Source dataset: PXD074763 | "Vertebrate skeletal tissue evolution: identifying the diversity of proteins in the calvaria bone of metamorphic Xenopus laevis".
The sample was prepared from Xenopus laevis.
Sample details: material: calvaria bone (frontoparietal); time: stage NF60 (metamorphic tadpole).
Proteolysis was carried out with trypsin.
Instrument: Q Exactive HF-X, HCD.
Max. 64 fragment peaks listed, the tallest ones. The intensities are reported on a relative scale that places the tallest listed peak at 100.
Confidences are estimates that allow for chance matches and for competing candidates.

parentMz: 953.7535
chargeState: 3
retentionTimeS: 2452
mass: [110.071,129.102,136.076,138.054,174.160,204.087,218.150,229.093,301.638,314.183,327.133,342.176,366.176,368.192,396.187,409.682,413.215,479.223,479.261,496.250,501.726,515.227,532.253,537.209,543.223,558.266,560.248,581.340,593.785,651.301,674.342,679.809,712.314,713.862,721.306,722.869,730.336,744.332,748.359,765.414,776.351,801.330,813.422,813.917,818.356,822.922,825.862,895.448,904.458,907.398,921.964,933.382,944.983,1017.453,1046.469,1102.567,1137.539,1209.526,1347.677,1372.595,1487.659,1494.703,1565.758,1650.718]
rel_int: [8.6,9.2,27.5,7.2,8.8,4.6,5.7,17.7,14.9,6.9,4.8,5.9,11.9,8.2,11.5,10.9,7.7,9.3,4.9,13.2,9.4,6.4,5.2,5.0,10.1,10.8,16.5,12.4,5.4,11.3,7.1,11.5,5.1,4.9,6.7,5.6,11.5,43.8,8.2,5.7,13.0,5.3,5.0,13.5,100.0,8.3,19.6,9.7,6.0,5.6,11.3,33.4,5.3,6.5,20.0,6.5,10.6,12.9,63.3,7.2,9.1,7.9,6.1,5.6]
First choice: DLHLC(+57.02)HPELADGEYYIDPNQGC(+57.02)SR - 99%
Error: -0.1 ppm | Matched intensity: 52% | Backbone bonds with an ion: 14 of 23 | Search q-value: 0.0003 | Protein: Collagen alpha-1(V) chain isoform X2 (col5a1.L, A0A8J1LHZ2) | Location: 1662-1685 | Taxon: Xenopus laevis | Precursor neutral mass: 2858.239 Da
Matched peaks:
818.356	y7
744.332	b13++
933.382	y8
136.076	Imm-Y
1046.469	y9
825.862	b14++
776.351	b6
1209.526	y10
366.176	b3
679.809	b12++
651.301	b11++
409.682	y7++
558.266	b9++
501.726	b8++
1487.659	b13
110.071	Imm-H
748.359	a6
1372.595	y11
721.306	y6
515.227	y9-NH3++
1650.718	b14
907.398	b15++
593.785	b10++
801.330	y7-NH3
479.261	b4
327.133	internal YY
Another precursor seems to contribute: GGNLAM(+15.99)PIDEQEYAALAK/2 at m/z 953.96, with y2 218.150, b3 229.093, b4 342.176, b5 413.215, b6 560.248, y7 765.414, y10 1137.539, y12 1347.677, y13 1494.703, y14 1565.758